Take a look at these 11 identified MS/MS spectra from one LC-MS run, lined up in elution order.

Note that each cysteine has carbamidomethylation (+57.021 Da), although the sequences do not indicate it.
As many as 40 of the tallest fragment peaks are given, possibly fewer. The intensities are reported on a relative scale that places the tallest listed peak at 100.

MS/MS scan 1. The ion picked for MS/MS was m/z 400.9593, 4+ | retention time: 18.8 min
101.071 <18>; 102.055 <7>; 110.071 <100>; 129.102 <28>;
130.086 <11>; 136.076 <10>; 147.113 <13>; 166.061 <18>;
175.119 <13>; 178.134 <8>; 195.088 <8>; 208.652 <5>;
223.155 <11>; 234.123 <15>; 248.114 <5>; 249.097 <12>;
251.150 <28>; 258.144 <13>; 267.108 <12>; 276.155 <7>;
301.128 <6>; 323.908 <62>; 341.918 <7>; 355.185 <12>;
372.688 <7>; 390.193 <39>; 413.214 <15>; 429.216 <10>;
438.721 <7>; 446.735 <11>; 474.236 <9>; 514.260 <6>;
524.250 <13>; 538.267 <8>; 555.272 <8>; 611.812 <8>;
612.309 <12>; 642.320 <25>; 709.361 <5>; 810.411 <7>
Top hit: LHGAIERDPAQHEK
Estimated probability: 99%
Explained intensity: 59%
Precursor neutral mass: 1599.808 Da
Identified fragments: [(101.071, "imm(Q)"), (102.055, "imm(E)"), (110.071, "imm(H)"), (129.102, "y1-18"), (130.086, "y1-17"), (147.113, "y1"), (195.088, "HG internal"), (223.155, "a2"), (249.097, "HE-18 internal"), (251.150, "b2"), (258.144, "y2-18"), (267.108, "HE internal"), (276.155, "y2"), (355.185, "y6^2"), (372.688, "y13^4"), (413.214, "y3"), (446.735, "b8^2"), (514.260, "IERD internal"), (524.250, "y4-17"), (555.272, "y9^2"), (611.812, "y10^2"), (612.309, "y5"), (709.361, "y6")]

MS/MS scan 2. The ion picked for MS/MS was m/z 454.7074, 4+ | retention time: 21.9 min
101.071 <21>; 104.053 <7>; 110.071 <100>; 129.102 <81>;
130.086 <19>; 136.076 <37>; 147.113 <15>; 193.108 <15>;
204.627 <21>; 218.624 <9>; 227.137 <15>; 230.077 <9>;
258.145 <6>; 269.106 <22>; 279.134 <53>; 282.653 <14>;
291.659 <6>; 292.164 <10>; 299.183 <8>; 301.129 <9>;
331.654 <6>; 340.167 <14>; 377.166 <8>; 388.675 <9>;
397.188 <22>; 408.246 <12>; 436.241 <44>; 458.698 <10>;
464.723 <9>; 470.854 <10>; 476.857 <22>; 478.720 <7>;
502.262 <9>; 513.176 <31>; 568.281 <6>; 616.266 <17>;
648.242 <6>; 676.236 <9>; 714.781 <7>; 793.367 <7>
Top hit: HMEDYHTDRQDIQK
Estimated probability: 90%
Explained intensity: 53%
Precursor neutral mass: 1814.800 Da
Identified fragments: [(101.071, "imm(Q)"), (104.053, "imm(M)"), (110.071, "imm(H)"), (129.102, "y1-18"), (130.086, "y1-17"), (136.076, "imm(Y)"), (147.113, "y1"), (258.145, "y2-17"), (269.106, "b2"), (476.857, "b11^3"), (502.262, "y8^2"), (513.176, "b4"), (648.242, "a5"), (676.236, "b5"), (714.781, "b11^2")]

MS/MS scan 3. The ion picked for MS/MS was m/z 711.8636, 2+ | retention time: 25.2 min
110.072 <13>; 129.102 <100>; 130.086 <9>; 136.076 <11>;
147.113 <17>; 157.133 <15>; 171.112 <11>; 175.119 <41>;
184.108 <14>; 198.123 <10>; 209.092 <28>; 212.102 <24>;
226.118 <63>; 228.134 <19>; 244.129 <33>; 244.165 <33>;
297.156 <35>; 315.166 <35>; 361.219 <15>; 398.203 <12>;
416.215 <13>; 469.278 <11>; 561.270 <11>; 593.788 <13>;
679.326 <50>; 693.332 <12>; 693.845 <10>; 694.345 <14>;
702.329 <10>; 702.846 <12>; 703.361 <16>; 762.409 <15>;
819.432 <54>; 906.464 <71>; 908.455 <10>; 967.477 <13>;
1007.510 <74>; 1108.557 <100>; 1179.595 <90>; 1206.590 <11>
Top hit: DKATTSGSNSISVR
Estimated probability: 99%
Explained intensity: 57%
Precursor neutral mass: 1421.713 Da
Identified fragments: [(175.119, "y1"), (226.118, "b2-18"), (244.129, "b2"), (297.156, "b3-18"), (315.166, "b3"), (361.219, "y3"), (398.203, "b4-18"), (416.215, "b4"), (762.409, "y7"), (819.432, "y8"), (906.464, "y9"), (1007.510, "y10"), (1108.557, "y11"), (1179.595, "y12")]

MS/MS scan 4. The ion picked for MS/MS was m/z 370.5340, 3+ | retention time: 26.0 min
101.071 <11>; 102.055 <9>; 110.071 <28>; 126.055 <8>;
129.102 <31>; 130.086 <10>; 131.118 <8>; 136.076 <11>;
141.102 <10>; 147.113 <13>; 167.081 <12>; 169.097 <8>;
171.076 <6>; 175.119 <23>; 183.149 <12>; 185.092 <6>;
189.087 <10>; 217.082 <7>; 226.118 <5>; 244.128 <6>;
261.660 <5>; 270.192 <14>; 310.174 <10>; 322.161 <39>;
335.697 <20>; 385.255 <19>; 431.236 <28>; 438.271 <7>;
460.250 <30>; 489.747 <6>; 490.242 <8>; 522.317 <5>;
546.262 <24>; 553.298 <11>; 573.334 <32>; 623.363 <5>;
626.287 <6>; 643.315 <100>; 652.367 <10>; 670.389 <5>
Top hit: LQSEVDKYK
Estimated probability: 90%
Explained intensity: 22%
Precursor neutral mass: 1108.580 Da
Identified fragments: [(101.071, "imm(Q)"), (102.055, "imm(E)"), (129.102, "y1-18"), (130.086, "y1-17"), (136.076, "imm(Y)"), (147.113, "y1"), (310.174, "y2"), (438.271, "y3"), (489.747, "y8-18^2"), (490.242, "y8-17^2"), (553.298, "y4"), (652.367, "y5")]

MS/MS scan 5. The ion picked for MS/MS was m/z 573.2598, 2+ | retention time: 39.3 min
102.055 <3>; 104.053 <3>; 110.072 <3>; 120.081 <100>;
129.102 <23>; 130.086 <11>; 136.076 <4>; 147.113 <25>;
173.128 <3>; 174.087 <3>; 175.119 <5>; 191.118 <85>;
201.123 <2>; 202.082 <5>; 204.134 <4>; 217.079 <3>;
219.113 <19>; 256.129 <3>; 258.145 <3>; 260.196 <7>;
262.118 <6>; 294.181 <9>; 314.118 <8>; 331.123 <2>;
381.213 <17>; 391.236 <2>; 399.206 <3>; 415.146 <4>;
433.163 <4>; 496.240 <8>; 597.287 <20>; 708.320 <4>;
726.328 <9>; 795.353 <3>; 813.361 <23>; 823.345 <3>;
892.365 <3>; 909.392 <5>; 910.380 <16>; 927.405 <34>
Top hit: AFNSETDSFK
Estimated probability: 99%
Explained intensity: 87%
Precursor neutral mass: 1144.505 Da
Identified fragments: [(102.055, "imm(E)"), (120.081, "imm(F)"), (129.102, "y1-18"), (130.086, "y1-17"), (147.113, "y1"), (174.087, "NS-28 internal"), (191.118, "a2"), (202.082, "NS internal"), (219.113, "b2"), (262.118, "FN internal"), (294.181, "y2"), (331.123, "NSE internal"), (381.213, "y3"), (496.240, "y4"), (597.287, "y5"), (708.320, "y6-18"), (726.328, "y6"), (795.353, "y7-18"), (813.361, "y7"), (909.392, "y8-18"), (910.380, "y8-17"), (927.405, "y8")]

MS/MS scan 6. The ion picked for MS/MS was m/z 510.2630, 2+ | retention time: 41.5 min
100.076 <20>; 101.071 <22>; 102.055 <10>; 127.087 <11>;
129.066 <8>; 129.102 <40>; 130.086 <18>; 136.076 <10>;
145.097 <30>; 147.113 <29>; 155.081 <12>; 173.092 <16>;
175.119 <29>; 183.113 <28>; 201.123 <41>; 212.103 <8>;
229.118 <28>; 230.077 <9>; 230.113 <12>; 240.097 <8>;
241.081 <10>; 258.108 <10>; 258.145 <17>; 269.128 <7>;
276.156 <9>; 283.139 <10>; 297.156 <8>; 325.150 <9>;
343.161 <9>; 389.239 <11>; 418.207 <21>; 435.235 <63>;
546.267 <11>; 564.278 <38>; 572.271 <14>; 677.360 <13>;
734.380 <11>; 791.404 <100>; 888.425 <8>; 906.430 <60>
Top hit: LDGGIEPYR
Estimated probability: 99%
Explained intensity: 59%
Precursor neutral mass: 1018.511 Da
Identified fragments: [(102.055, "imm(E)"), (136.076, "imm(Y)"), (175.119, "y1"), (201.123, "a2"), (229.118, "b2"), (230.077, "DGG internal"), (258.145, "a3"), (325.150, "b4-18"), (343.161, "b4"), (418.207, "y3-17"), (435.235, "y3"), (546.267, "y4-18"), (564.278, "y4"), (677.360, "y5"), (734.380, "y6"), (791.404, "y7"), (888.425, "y8-18"), (906.430, "y8")]

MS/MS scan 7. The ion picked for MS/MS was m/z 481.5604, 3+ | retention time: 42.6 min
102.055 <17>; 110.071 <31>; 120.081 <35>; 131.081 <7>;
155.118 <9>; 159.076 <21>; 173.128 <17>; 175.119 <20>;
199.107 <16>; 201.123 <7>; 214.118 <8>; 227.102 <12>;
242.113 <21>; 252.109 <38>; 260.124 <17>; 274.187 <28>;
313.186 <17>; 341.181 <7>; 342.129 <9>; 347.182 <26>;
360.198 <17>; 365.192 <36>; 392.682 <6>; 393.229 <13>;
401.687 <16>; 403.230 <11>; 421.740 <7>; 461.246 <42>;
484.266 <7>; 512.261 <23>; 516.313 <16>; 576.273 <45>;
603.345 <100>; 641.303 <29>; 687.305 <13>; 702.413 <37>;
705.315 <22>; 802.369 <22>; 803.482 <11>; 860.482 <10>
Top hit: HNLFEPEDTGQR
Estimated probability: 99%
Explained intensity: 57%
Precursor neutral mass: 1441.659 Da
Identified fragments: [(102.055, "imm(E)"), (110.071, "imm(H)"), (120.081, "imm(F)"), (175.119, "y1"), (199.107, "EP-28 internal"), (227.102, "EP internal"), (252.109, "b2"), (342.129, "PED internal"), (347.182, "b3-18"), (360.198, "y3"), (365.192, "b3"), (392.682, "y7-18^2"), (401.687, "y7^2"), (461.246, "y4"), (484.266, "a4"), (512.261, "b4"), (576.273, "y5"), (641.303, "b5"), (687.305, "y6-18"), (705.315, "y6"), (802.369, "y7")]
Another precursor seems to contribute: TGTVSLEVR (2+), giving b2 159.076, b3 260.124, y2 274.187, y3 403.230, y4 516.313, y5 603.345, y6 702.413, y8 860.482

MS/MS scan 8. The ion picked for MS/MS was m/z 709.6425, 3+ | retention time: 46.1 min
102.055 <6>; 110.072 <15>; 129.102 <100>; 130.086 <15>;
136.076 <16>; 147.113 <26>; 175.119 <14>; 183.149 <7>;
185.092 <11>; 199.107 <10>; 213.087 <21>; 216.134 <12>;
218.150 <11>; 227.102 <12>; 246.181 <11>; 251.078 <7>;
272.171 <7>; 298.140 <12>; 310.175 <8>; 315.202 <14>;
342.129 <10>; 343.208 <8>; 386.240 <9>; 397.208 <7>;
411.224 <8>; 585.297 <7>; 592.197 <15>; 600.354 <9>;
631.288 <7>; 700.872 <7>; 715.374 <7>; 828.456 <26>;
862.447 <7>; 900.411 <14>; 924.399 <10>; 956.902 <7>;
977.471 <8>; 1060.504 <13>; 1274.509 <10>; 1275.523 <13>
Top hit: SKGESDDFHM(+15.99)DFDSAVAPR
Estimated probability: 99%
Explained intensity: 23%
Precursor neutral mass: 2125.906 Da
Identified fragments: [(102.055, "imm(E)"), (110.072, "imm(H)"), (175.119, "y1"), (199.107, "b2-17"), (216.134, "b2"), (272.171, "y2"), (343.208, "y3"), (600.354, "y6"), (631.288, "y11^2"), (715.374, "y7"), (862.447, "y8"), (977.471, "y9"), (1060.504, "y10-64")]

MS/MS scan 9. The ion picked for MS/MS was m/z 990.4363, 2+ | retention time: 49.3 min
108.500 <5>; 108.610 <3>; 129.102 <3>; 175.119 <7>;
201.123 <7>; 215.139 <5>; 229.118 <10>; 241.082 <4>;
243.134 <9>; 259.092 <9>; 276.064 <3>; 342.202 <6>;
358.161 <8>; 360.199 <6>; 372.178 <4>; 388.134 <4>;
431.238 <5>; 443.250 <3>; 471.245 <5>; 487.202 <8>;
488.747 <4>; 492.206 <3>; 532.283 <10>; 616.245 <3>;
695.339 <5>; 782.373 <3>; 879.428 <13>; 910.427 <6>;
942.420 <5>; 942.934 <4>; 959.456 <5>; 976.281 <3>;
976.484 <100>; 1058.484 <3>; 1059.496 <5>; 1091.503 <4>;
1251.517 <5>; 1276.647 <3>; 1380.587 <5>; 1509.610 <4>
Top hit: IDLEEECDPPSYTAGQR
Estimated probability: 99%
Explained intensity: 83%
Precursor neutral mass: 1978.858 Da
Identified fragments: [(175.119, "y1"), (201.123, "a2"), (215.139, "LE-28 internal"), (229.118, "b2"), (241.082, "EE-18 internal"), (243.134, "LE internal"), (259.092, "EE internal"), (276.064, "CD internal"), (342.202, "b3"), (358.161, "DLE internal"), (360.199, "y3"), (372.178, "LEE internal"), (388.134, "EEE internal"), (431.238, "y4"), (443.250, "a4"), (471.245, "b4"), (487.202, "DLEE internal"), (488.747, "y9^2"), (532.283, "y5"), (695.339, "y6"), (782.373, "y7"), (879.428, "y8"), (959.456, "y9-17"), (976.484, "y9"), (1091.503, "y10"), (1380.587, "y12"), (1509.610, "y13")]

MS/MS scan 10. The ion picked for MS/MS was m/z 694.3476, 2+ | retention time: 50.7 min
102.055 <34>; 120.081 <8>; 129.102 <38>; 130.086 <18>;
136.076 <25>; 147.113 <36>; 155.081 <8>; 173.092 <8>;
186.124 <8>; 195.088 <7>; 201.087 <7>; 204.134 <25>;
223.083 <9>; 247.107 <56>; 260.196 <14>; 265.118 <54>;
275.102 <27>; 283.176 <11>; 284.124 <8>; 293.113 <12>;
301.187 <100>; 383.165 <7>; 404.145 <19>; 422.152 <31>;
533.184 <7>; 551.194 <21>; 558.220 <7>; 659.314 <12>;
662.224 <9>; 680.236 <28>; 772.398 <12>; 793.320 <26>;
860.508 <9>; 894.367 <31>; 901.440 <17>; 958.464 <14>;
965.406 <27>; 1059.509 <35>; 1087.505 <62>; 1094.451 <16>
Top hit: (-17.03)-QRDYILEGEPGK
Estimated probability: 99%
Explained intensity: 51%
Precursor neutral mass: 1386.681 Da
Identified fragments: [(102.055, "imm(E)"), (129.102, "y1-18"), (130.086, "y1-17"), (136.076, "imm(Y)"), (147.113, "y1"), (186.124, "y2-18"), (204.134, "y2"), (283.176, "y3-18"), (284.124, "GEP internal"), (301.187, "y3"), (383.165, "b3"), (659.314, "b5"), (772.398, "b6"), (901.440, "b7"), (958.464, "b8"), (1059.509, "a9"), (1087.505, "b9")]

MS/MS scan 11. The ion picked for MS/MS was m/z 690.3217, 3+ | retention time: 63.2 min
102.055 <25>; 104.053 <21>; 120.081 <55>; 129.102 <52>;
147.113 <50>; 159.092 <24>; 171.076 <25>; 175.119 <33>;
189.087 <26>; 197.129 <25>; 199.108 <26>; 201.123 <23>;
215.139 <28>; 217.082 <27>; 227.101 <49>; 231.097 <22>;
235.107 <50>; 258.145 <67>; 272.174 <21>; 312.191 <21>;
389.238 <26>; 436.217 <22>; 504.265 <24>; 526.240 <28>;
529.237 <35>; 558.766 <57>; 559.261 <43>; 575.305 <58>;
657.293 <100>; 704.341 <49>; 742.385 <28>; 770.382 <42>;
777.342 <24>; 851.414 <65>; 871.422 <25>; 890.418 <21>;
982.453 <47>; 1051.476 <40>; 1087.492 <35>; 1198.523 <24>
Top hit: QRDEQLTSEMFEADLEK
Estimated probability: 99%
Explained intensity: 67%
Precursor neutral mass: 2067.943 Da
Identified fragments: [(102.055, "imm(E)"), (104.053, "imm(M)"), (120.081, "imm(F)"), (129.102, "y1-18"), (147.113, "y1"), (171.076, "TS-18 internal"), (189.087, "TS internal"), (197.129, "LT-18 internal"), (215.139, "LT internal"), (217.082, "SE internal"), (258.145, "y2-18"), (389.238, "y3"), (436.217, "b7^2"), (504.265, "y4"), (529.237, "b4"), (575.305, "y5"), (657.293, "b5"), (704.341, "y6"), (742.385, "a6"), (770.382, "b6"), (851.414, "y7"), (871.422, "b7"), (982.453, "y8"), (1087.492, "b9"), (1198.523, "y10")]

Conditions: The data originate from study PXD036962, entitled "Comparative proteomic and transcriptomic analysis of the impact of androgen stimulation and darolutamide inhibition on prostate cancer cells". In terms of species, the sample is from Homo sapiens. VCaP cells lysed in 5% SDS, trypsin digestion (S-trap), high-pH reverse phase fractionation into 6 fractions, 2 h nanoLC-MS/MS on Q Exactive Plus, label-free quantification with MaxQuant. The sample: strain: VCaP; material: prostate cancer cell line. Digestion enzyme: trypsin. The instrument was Q Exactive Plus, and the fragmentation method was HCD.